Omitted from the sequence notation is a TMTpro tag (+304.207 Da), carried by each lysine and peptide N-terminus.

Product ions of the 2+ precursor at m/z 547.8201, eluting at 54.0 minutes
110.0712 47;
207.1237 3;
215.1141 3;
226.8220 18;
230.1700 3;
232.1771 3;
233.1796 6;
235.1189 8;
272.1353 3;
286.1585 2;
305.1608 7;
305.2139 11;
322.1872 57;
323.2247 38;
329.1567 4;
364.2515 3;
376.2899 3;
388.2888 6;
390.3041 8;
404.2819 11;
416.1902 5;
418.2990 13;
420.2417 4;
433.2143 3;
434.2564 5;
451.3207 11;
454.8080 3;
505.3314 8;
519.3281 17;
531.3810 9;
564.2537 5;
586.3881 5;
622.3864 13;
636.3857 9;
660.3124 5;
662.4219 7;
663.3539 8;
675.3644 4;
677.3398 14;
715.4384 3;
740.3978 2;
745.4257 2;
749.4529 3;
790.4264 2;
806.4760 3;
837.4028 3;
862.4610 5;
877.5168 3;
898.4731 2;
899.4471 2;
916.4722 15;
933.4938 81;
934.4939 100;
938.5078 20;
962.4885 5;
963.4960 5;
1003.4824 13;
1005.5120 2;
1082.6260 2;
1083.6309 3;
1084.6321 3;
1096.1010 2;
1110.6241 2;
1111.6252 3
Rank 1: ILMSGGGR
Probability correct: 90%
Could also be: none
Modifications: only the fixed ones
Chemical formula: C40[13C]7H84N12[15N]2O13S
Calculated mass: 1093.6239 Da
Error: +1.6 ppm
Cleavages seen: 5 of 7
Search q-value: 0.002
Measured neutral mass: 1093.626 Da
Explained peaks: y2-NH3 at 215.1141; y3-NH3 at 272.1353; cleaved tag at 305.2139; y4-NH3 at 329.1567; a1 at 390.3041; y5-NH3 at 416.1902; b1 at 418.2990; y5 at 433.2143; b2 at 531.3810; y6 at 564.2537; y7-NH3 at 660.3124; b3 at 662.4219; y7 at 677.3398; b4 at 749.4529; b5 at 806.4760

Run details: Digested with trypsin. The mass spectrometer was Orbitrap Fusion Lumos.